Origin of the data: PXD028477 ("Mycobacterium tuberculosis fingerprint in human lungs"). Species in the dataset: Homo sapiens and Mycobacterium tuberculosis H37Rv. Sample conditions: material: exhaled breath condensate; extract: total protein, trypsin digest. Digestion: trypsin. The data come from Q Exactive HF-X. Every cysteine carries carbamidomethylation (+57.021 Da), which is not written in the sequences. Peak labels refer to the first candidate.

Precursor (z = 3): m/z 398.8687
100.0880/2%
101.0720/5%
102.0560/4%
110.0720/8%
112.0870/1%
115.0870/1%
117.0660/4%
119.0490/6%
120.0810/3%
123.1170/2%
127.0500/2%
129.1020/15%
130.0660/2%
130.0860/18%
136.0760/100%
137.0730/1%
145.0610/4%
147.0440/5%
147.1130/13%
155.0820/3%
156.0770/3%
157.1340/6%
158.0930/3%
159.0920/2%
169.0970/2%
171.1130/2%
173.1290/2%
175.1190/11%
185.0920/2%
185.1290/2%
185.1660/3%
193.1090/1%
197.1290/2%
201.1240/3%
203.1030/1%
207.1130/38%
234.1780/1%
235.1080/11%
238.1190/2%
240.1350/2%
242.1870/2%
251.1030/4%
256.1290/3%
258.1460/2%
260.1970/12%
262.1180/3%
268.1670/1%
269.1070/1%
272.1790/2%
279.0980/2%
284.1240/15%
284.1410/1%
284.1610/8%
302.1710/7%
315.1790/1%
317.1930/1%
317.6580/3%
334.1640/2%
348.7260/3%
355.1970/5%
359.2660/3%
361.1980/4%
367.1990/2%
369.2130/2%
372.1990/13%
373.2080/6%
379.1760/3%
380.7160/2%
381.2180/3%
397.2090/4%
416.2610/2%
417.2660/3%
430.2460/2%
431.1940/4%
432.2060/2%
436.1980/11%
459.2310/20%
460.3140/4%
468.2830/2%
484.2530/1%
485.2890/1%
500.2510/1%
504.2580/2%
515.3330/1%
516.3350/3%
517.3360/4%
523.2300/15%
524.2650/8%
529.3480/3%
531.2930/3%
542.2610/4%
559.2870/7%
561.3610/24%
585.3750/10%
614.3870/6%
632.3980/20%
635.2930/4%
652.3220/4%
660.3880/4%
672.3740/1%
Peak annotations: y1 = 175.1190; y3 = 379.1760; y4 = 436.1980; y5 = 523.2300; y5 2+ = 262.1180; b4 = 430.2460; b5 = 559.2870; b6 = 672.3740; y1-NH3 = 158.0930; y3-CH4SO = 315.1790; y4-CH4SO = 372.1990; y5-CH4SO = 459.2310; b4-NH3 2+ = 207.1130; b5-NH3 = 542.2610; a5 = 531.2930; immonium E = 102.0560; immonium R-NH3 = 112.0870; immonium F = 120.0810
Likeliest peptide: KFPGEISGGM[+15.9949]R (0.99)
Formula: C51H83N15O16S
Precursor mass error: -1.7 ppm
Cleavages seen: 6 of 10
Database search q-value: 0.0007
From protein: Probable ribonucleotide transport ATP-binding protein mkl (mkl, P9WQL5)
Residues: 159-169
Organism: Mycobacterium tuberculosis
Neutral mass: 1193.584 Da
Likely interfering peptide: YATTVIK (2+, m/z 398.23): y1 = 147.1130; b2 = 235.1080; y2 = 260.1970; y3 = 359.2660; y4 = 460.3140; y5 = 561.3610; y6 = 632.3980